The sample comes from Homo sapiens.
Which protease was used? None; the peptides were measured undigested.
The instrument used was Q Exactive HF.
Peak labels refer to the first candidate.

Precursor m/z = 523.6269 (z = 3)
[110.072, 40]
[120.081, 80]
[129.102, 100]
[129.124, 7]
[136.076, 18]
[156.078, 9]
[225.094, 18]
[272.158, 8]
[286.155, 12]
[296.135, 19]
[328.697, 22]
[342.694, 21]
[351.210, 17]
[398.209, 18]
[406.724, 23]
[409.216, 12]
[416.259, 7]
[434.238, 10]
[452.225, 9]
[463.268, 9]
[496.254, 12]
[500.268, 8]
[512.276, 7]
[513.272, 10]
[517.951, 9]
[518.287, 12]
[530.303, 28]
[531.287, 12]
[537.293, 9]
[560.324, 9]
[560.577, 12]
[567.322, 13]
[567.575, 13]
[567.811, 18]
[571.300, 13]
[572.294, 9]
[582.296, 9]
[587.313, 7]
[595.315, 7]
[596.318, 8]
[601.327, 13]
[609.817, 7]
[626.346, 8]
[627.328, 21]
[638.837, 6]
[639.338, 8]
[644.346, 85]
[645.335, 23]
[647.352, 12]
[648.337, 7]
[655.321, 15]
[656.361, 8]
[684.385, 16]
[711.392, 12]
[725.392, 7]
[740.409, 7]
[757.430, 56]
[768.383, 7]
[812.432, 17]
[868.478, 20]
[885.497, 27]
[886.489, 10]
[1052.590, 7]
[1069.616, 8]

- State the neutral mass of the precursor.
  Using (m/z − 1.00728) × 3, the mass is 1567.859 Da.

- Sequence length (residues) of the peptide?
  The peptide has 13 residues.

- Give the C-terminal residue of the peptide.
  The residue is leucine or isoleucine (L/I).

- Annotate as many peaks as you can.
  416.259: y3 +RQI, 530.303: y4 +N, 644.346: y5 +N, 757.430: y6 +L, 885.497: y7 +Q, 1069.616: y9 +AL, 647.352: y11^2 +SH, 711.392: y12^2 +K, 500.268: b4, 571.300: b5 +A, 286.155: b5^2, 684.385: b6 +L, 342.694: b6^2, 812.432: b7 +Q, 406.724: b7^2, 463.268: b8^2 +L, 513.272: y4-17, 627.328: y5-17, 740.409: y6-17, 868.478: y7-17, 1052.590: y9-17, 595.315: y10-17^2, 638.837: y11-17^2, 398.209: b7-17^2, 517.951: precursor-17^3, 296.135: internal-SHA, 409.216: internal-SHAL, 110.072: imm. H, 120.081: imm. F, 518.287: precursor-17^3 isotope, 639.338: y11-17^2 isotope

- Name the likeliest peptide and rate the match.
  FKSHALQLNNRQI (99%)

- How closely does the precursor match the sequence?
  The theoretical m/z is 523.6267, which gives an error of +0.4 ppm.